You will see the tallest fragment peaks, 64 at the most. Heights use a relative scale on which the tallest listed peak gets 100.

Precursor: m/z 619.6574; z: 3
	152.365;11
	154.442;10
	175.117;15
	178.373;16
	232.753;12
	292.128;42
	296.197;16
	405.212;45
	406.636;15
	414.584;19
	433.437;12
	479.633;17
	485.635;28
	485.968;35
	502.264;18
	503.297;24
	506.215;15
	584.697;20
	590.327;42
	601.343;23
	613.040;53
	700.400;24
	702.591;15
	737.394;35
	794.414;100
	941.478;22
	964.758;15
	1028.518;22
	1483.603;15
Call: (cam)-AYLPVVESFGFSSQLR - 75%
Matched peaks:
ion	m/z
y1	175.117
b2	292.128
internal PVV	296.197
b3	405.212
b4	502.264
y4	503.297
y5	590.327
b5	601.343
b6	700.400
y6	737.394
y7	794.414
y8	941.478
y9	1028.518

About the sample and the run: Derived from Arabidopsis thaliana. Digested with trypsin.